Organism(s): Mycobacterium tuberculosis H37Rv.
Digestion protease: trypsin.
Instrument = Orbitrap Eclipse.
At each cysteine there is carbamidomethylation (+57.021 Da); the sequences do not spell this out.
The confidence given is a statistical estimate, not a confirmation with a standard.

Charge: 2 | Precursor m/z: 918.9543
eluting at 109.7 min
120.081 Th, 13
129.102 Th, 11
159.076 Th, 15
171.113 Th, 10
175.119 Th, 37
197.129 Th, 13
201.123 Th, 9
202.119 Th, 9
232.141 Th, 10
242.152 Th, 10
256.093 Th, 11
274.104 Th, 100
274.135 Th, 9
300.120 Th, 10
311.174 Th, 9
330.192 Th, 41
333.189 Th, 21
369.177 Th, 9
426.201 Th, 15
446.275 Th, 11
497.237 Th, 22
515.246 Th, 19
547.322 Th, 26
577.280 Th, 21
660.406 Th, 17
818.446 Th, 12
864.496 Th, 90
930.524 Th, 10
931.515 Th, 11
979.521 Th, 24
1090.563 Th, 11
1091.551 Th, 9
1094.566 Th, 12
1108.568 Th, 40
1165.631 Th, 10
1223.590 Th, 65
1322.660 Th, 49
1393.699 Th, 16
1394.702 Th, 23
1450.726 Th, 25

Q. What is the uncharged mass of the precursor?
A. 1835.894 Da, which is the difference m/z − 1.00728 multiplied by 2.

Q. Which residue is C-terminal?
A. It is arginine (R).

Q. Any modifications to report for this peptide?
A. No, none.

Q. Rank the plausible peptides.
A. TGDLGAVDEDGFLTITGR
Confidence: 0.99

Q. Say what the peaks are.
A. 175.119 = y1 | 232.141 = y2 | 333.189 = y3 | 446.275 = y4 | 547.322 = y5 | 660.406 = y6 | 864.496 = y8 | 979.521 = y9 | 1108.568 = y10 | 1223.590 = y11 | 1322.660 = y12 | 1393.699 = y13 | 1450.726 = y14 | 159.076 = b2 | 274.104 = b3 | 515.246 = b6 | 1090.563 = y10-H2O | 1091.551 = y10-NH3 | 256.093 = b3-H2O | 369.177 = b4-H2O | 426.201 = b5-H2O | 497.237 = b6-H2O | 171.113 = internal-LG | 242.152 = internal-LGA | 120.081 = immonium F | 1394.702 = y13 13C

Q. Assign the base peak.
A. m/z 274.104 corresponds to b3, i.e. the first 3 residues (TGD), charge 1+.

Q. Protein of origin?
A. Long-chain-fatty-acid--CoA ligase FadD15 (fadD15, O53521), residues 443 to 460.